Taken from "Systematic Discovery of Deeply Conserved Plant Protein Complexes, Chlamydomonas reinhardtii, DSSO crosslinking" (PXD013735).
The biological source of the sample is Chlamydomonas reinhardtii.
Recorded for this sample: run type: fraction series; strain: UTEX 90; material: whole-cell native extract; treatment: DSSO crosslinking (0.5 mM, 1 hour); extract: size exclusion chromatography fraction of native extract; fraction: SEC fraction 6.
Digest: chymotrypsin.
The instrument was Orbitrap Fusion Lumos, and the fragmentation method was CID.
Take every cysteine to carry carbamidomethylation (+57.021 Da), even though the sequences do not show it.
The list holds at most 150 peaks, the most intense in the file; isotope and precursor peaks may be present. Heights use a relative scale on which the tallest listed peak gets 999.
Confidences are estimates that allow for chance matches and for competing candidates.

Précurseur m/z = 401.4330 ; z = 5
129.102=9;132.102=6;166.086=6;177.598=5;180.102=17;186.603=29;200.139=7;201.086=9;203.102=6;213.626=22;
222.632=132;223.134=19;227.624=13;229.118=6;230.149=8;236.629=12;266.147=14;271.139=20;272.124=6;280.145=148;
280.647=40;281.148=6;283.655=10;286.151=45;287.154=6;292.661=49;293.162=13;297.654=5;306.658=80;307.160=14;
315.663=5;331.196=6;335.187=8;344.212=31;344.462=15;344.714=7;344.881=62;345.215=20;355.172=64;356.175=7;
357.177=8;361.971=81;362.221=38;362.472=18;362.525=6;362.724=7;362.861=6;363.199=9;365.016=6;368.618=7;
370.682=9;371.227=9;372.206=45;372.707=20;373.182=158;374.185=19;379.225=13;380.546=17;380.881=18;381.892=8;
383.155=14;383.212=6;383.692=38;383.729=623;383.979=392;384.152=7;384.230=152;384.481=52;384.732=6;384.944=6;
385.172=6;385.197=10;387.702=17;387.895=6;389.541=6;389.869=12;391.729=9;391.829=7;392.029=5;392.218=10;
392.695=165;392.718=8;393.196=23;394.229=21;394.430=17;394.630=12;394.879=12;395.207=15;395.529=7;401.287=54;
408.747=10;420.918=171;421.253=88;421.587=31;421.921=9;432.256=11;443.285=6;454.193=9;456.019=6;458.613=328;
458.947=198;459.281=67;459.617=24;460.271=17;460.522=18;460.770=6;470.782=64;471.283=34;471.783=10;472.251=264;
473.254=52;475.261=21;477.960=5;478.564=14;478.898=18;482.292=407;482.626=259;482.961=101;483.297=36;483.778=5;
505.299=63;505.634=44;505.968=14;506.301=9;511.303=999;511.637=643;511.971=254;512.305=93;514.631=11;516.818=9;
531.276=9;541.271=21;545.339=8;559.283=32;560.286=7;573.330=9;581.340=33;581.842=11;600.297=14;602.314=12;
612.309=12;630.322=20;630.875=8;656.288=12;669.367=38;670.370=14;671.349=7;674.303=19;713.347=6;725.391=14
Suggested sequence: RESVSALVEGAKTKPRKF (90%)
Modifications: none
Monoisotopic mass: 2002.1324 Da
Mass error: -1.9 ppm
Intensity explained: 64%
Bonds covered: 9 of 17
Precursor neutral mass: 2002.129 Da
Order not shown by the fragments: R1-E2, G10-K17
Identified fragments: 166.09 is y1, 516.82 is y9(2+), 344.88 is y9(3+), 581.34 is y10(2+), 387.90 is y10(3+), 630.88 is y11(2+), 420.92 is y11(3+), 458.61 is y12(3+), 482.29 is y13(3+), 511.30 is y14(3+), 573.33 is y16(3+), 286.15 is b2, 373.18 is b3, 472.25 is b4, 236.63 is b4(2+), 559.28 is b5, 280.15 is b5(2+), 630.32 is b6, 315.66 is b6(2+), 372.21 is b7(2+), 355.17 is b3-H2O, 227.62 is b4-H2O(2+), 541.27 is b5-H2O, 271.14 is b5-H2O(2+), 612.31 is b6-H2O, 306.66 is b6-H2O(2+), 725.39 is b7-H2O, 363.20 is b7-H2O(2+), 200.14 is int AK, 229.12 is int VE, 230.15 is int KT, 357.18 is int VEGA, 371.23 is int VSAL, 280.65 is b5(2+) M+1, 281.15 is b5(2+) M+2, 287.15 is b2 M+1, 307.16 is b6-H2O(2+) M+1, 345.22 is y9(3+) M+1, 356.18 is b3-H2O M+1, 372.71 is b7(2+) M+1, 374.19 is b3 M+1, 421.25 is y11(3+) M+1, 421.59 is y11(3+) M+2, 421.92 is y11(3+) M+3, 458.95 is y12(3+) M+1, 459.28 is y12(3+) M+2, 459.62 is y12(3+) M+3, 473.25 is b4 M+1, 482.63 is y13(3+) M+1, 482.96 is y13(3+) M+2, 483.30 is y13(3+) M+3, 511.64 is y14(3+) M+1, 511.97 is y14(3+) M+2, 512.31 is y14(3+) M+3, 560.29 is b5 M+1, 581.84 is y10(2+) M+1